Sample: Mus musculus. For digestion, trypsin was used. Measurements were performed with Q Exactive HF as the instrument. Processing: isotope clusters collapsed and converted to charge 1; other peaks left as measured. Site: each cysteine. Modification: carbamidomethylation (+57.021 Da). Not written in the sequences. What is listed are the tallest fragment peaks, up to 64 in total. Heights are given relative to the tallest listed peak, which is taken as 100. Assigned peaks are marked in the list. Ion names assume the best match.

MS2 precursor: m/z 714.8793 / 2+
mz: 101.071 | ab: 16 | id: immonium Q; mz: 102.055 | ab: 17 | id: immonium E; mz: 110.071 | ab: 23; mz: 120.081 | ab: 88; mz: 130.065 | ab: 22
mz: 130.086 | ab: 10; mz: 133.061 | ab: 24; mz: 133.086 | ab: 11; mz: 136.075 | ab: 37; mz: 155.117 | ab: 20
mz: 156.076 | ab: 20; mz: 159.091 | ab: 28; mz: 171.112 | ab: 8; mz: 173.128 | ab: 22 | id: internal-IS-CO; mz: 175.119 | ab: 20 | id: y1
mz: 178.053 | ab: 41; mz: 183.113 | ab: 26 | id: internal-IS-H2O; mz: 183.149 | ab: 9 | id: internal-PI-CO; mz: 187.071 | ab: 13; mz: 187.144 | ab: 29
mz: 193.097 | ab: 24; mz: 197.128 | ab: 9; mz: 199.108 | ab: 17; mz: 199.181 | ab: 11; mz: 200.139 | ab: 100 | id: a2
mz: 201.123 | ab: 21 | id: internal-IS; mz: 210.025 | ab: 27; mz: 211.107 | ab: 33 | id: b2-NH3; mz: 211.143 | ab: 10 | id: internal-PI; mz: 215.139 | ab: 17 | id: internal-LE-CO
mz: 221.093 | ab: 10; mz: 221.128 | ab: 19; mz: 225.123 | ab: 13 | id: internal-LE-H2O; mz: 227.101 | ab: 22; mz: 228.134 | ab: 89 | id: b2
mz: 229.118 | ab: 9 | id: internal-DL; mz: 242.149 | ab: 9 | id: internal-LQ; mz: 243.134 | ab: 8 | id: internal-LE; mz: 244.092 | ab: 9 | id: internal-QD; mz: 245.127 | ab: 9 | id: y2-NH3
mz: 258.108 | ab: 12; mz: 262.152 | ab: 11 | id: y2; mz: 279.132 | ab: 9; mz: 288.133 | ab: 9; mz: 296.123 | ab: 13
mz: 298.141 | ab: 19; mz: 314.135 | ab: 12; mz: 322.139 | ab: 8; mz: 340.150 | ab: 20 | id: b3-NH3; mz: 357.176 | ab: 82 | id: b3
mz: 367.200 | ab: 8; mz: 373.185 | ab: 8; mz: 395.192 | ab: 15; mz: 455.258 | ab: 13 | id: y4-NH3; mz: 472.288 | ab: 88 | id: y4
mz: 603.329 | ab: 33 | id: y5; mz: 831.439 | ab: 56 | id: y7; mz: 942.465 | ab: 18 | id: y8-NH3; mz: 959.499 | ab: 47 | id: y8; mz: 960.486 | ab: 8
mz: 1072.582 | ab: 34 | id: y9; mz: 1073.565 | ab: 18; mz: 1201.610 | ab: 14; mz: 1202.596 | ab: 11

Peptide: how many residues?
Peptide length = 12 residues.

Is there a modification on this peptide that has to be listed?
Nope.

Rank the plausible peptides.
NLELQDLMPISR
ID confidence: 0.99

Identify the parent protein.
85/88 kDa calcium-independent phospholipase A2 (Pla2g6, P97819), residues 449 to 460.